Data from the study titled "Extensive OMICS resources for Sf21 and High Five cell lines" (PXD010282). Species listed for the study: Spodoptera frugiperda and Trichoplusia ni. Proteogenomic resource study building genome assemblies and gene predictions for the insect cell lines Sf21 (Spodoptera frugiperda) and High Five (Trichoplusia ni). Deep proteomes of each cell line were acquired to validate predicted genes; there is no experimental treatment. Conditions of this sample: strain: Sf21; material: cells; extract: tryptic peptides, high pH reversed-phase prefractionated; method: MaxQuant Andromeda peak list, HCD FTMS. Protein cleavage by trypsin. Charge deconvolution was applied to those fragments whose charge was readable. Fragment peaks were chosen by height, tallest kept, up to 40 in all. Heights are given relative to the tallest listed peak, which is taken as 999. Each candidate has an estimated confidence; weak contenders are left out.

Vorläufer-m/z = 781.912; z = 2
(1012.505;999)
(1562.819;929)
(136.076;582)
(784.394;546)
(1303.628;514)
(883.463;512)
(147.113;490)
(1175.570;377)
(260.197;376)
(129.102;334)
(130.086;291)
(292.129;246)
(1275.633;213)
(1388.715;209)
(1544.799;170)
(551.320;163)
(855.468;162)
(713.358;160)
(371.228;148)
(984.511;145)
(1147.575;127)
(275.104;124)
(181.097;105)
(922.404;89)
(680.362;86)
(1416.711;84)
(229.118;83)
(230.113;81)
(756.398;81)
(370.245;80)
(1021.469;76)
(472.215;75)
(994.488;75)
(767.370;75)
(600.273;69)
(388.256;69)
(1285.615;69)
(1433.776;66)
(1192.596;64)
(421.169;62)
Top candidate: ERGEQLAVEYQIK, 0.99
Calculated monoisotopic mass: 1561.8100 Da | Matched intensity: 92% | Bonds covered: 10 of 12 | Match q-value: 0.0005 | Order not fixed by the main ion series: R2-E4
Marked peaks:
129.102,y1-H2O+
130.086,y1-NH3+
136.076,imm Y
147.113,y1+
229.118,int. VE
260.197,y2+
292.129,int. YQ
370.245,y3-H2O+
371.228,y3-NH3+
388.256,y3+
421.169,int. EYQ
472.215,b4+
551.320,y4+
600.273,b5+
680.362,y5+
713.358,b6+
756.398,a7+
767.370,b7-NH3+
784.394,b7+
855.468,a8+
883.463,b8+
984.511,a9+
994.488,b9-H2O+
1012.505,b9+
1147.575,a10+
1175.570,b10+
1275.633,a11+
1285.615,b11-H2O+
1303.628,b11+
1388.715,a12+
1416.711,b12+
1433.776,y12+
1562.819,p+